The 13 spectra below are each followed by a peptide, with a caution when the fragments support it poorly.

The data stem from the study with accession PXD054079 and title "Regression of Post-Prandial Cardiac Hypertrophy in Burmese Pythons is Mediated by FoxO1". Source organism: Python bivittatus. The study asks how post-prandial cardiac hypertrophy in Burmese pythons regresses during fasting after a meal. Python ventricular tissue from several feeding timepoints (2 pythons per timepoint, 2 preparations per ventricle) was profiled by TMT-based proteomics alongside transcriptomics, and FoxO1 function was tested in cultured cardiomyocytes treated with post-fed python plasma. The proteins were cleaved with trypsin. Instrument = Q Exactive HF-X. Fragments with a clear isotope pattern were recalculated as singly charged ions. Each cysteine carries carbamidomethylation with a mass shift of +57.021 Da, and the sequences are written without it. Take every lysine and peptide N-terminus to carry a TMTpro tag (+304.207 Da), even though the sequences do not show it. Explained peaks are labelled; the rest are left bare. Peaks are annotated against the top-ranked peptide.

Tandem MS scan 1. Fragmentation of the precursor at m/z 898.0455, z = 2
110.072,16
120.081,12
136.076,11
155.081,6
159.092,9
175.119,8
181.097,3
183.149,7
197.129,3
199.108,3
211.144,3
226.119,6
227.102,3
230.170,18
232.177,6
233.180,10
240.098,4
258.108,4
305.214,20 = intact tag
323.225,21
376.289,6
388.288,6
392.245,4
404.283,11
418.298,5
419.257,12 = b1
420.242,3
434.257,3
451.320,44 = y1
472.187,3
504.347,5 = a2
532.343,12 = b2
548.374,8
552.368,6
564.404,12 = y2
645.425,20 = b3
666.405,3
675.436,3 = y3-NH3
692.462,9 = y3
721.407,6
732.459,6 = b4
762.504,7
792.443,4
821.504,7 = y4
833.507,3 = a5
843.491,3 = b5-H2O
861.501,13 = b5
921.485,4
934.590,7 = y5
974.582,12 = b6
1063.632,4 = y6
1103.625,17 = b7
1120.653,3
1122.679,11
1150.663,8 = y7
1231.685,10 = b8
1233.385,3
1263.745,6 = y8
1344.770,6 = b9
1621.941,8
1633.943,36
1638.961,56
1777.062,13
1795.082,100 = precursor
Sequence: NLLSELEQLK - very strong
Neutral mass: 1794.076 Da

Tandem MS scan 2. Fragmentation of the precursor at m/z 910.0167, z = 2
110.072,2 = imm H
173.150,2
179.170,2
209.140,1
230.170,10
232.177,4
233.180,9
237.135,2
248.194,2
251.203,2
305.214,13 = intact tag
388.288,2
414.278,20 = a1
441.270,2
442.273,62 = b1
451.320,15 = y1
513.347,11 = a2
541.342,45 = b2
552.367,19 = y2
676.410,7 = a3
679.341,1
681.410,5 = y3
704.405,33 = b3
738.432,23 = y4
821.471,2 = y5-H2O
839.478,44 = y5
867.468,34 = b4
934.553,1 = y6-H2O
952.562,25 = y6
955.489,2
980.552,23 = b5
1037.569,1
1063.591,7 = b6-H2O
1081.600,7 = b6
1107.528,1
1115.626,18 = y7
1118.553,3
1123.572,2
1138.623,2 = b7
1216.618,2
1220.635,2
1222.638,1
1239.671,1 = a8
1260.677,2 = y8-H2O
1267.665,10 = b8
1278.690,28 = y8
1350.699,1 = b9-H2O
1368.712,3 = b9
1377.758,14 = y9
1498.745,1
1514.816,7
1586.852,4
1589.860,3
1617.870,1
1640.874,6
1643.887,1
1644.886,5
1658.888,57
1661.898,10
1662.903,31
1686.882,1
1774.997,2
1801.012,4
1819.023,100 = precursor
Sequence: HVYYITGETK - very strong
Neutral mass: 1818.019 Da

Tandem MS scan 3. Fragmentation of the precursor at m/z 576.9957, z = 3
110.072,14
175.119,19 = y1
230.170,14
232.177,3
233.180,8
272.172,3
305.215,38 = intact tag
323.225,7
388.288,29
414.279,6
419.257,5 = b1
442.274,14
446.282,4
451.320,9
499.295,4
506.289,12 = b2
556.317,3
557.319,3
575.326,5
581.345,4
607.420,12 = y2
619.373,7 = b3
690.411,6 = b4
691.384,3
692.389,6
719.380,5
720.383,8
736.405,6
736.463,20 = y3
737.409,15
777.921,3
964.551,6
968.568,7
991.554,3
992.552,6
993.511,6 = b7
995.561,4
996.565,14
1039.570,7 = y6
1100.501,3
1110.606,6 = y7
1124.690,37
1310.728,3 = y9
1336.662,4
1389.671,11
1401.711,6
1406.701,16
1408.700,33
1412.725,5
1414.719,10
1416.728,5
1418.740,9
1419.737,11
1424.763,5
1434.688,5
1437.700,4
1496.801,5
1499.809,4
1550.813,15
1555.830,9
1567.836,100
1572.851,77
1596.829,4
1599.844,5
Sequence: NSLASTDEKR - strong
Neutral mass: 1727.965 Da

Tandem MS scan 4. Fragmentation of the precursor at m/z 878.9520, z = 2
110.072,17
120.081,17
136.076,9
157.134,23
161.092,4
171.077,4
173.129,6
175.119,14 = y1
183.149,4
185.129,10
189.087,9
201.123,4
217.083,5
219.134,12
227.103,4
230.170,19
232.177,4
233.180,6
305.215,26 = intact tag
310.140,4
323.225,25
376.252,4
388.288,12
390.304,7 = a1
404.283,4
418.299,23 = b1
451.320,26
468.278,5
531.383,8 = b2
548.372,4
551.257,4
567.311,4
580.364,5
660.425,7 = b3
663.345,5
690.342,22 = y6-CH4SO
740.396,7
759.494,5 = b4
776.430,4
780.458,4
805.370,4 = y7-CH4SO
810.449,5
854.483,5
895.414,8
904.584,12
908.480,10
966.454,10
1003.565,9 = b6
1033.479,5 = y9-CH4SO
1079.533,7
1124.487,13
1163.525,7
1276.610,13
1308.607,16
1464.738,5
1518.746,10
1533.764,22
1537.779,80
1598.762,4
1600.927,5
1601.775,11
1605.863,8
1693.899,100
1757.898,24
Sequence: LIEVEDM[+15.9949]MLMGR - very weak or LIEVEDMM[+15.9949]LMGR - very weak or LIEVEDMMLM[+15.9949]GR - very weak
Neutral mass: 1755.889 Da

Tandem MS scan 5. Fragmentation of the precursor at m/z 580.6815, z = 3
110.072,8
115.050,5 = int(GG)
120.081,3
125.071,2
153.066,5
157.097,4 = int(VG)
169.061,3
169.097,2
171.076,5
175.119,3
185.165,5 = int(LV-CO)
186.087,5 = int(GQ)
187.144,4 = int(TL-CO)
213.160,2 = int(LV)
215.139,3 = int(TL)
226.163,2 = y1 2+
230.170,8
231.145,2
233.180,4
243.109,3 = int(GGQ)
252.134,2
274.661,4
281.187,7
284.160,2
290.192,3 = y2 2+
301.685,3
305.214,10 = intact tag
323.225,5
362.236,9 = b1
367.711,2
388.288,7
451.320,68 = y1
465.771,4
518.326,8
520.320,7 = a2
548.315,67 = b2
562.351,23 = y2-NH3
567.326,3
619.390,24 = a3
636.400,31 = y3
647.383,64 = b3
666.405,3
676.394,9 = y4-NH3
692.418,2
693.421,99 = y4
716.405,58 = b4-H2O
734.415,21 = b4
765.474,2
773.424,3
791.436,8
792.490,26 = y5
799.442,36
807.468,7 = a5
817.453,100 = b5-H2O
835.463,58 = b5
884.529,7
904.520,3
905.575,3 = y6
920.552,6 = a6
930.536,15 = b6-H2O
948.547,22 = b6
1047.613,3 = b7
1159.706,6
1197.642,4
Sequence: GWVSTLVGGQK - very strong
Neutral mass: 1739.023 Da

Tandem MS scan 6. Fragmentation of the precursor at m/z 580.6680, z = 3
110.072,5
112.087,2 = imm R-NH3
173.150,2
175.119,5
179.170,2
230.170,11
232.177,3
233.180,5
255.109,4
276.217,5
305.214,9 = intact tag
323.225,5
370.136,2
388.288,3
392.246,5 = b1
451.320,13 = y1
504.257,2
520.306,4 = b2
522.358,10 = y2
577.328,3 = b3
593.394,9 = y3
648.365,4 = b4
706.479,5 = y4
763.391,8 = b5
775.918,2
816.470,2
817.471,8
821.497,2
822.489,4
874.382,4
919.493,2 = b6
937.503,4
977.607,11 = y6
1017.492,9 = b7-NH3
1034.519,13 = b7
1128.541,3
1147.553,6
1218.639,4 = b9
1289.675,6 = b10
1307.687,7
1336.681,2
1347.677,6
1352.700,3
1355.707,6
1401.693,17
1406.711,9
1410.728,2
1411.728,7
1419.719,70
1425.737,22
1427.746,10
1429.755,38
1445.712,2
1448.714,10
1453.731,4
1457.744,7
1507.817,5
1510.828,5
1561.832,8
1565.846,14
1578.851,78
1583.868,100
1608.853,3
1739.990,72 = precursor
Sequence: SQGADRDLAAK - very strong
Neutral mass: 1738.982 Da

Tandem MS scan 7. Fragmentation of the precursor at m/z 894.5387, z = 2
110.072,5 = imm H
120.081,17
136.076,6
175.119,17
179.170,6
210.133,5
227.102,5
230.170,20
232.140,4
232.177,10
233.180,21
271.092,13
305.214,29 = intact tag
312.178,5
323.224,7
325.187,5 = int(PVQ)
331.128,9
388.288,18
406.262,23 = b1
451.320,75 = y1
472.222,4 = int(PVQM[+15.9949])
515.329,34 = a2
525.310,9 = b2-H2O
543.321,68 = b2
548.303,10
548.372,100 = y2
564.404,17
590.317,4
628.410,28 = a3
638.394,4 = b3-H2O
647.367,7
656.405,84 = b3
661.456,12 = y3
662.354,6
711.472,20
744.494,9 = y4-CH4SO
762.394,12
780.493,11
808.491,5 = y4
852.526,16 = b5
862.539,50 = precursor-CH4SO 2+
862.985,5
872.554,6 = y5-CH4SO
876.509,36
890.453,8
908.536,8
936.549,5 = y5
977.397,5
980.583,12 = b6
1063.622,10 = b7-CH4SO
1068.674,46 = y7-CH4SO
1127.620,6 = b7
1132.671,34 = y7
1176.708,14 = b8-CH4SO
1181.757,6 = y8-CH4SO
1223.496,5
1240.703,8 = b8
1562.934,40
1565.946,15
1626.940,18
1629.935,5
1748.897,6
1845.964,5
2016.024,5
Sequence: THLPVQM[+15.9949]LPK - very strong
Neutral mass: 1787.063 Da

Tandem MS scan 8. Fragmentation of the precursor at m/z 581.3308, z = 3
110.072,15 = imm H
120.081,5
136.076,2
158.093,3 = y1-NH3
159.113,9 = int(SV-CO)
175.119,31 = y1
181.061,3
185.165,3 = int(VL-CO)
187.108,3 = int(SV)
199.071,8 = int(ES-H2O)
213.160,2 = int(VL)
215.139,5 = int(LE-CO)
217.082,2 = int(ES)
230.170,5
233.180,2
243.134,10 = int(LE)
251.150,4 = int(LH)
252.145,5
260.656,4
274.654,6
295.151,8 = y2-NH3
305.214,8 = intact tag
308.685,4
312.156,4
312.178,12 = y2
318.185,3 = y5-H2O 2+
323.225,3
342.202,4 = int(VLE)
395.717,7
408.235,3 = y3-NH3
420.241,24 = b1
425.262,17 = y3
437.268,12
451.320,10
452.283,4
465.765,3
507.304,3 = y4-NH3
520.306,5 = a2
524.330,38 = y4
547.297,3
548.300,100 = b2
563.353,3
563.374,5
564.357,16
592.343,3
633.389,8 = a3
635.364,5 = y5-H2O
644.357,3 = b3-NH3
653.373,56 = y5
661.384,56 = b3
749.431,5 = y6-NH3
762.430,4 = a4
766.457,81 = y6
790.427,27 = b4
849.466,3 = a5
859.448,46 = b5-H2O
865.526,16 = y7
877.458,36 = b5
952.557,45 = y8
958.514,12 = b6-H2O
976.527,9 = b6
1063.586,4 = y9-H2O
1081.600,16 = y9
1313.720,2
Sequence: DQLESVLEVLHR - very strong
Neutral mass: 1740.971 Da

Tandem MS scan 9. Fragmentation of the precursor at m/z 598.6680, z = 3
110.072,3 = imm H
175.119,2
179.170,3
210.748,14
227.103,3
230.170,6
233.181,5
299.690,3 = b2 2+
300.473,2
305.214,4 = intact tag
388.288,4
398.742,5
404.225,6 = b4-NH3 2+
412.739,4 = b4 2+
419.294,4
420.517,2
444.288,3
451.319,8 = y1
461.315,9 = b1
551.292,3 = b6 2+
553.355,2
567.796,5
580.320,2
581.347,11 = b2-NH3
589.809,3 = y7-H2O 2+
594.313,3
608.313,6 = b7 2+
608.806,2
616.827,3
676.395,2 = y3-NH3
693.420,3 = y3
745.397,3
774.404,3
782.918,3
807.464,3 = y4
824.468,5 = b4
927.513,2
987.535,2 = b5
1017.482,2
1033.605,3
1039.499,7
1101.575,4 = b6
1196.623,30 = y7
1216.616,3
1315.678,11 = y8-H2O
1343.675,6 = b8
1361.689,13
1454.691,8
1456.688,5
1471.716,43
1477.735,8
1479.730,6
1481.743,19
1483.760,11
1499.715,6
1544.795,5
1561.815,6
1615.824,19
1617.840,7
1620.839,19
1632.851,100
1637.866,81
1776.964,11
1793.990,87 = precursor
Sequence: RHPEYNNQK - very strong
Neutral mass: 1792.982 Da

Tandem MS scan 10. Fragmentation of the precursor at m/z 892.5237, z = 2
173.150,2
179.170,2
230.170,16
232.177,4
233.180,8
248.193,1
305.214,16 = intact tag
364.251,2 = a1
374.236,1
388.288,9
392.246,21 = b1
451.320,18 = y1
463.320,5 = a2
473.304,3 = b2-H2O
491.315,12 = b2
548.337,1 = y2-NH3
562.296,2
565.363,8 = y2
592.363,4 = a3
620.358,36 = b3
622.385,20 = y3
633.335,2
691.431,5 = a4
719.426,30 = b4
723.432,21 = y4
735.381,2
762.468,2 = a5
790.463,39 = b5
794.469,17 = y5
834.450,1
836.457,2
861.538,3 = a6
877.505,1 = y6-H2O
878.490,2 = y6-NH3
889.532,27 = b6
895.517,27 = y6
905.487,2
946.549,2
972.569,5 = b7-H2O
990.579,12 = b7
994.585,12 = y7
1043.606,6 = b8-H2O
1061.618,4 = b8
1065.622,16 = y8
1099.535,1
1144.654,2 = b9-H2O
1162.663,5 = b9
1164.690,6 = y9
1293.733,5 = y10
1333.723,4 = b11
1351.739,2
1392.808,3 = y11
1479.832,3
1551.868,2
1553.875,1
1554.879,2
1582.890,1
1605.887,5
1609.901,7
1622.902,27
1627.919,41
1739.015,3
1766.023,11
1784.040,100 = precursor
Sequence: SVEVAVTATGNK - very strong
Neutral mass: 1783.033 Da

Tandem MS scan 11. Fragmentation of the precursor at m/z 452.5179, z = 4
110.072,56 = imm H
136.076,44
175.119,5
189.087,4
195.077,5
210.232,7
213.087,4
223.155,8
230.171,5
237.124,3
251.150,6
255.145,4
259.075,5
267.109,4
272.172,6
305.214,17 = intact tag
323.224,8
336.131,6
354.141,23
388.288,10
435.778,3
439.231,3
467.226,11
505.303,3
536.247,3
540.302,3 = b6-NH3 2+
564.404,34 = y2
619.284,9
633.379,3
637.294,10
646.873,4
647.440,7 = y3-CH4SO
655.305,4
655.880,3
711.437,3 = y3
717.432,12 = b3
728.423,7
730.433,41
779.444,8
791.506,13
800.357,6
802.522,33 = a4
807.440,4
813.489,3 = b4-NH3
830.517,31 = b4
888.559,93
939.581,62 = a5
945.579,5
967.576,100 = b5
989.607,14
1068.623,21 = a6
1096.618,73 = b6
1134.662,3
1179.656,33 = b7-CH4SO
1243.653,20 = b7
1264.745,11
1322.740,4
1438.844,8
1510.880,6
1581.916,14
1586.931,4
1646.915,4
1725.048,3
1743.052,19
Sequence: RQQLHEM[+15.9949]LK - very strong
Neutral mass: 1806.042 Da

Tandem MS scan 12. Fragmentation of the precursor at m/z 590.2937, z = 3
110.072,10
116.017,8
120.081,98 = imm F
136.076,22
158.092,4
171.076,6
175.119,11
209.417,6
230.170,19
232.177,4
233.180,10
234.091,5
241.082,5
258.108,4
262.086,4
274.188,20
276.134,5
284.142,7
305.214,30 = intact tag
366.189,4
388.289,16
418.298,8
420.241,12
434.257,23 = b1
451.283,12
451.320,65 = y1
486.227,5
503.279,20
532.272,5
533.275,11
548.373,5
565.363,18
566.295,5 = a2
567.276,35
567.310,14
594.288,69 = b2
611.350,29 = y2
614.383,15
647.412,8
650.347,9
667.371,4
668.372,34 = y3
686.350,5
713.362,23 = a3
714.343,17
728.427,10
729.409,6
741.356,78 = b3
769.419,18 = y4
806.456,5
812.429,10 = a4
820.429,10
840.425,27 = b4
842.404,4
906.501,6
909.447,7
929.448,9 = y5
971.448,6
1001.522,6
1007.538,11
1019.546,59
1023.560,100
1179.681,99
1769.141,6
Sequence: ECFVCTGCK - very strong
Neutral mass: 1767.859 Da

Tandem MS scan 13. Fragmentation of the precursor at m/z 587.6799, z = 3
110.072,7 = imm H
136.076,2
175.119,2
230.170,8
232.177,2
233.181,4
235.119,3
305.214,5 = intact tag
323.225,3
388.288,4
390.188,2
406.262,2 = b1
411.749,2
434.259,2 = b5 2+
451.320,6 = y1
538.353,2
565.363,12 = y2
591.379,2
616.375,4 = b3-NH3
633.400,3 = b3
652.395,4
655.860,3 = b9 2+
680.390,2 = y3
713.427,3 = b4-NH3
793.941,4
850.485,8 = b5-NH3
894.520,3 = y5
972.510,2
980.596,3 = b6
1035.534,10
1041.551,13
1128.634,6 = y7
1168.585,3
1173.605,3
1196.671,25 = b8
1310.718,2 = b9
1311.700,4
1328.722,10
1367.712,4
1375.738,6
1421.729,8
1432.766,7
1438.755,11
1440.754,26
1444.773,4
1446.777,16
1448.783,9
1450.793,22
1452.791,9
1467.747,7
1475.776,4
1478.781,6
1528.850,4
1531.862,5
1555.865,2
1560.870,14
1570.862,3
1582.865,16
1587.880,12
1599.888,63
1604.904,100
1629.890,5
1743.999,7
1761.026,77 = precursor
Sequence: TARPHITDNK - strong
Neutral mass: 1760.018 Da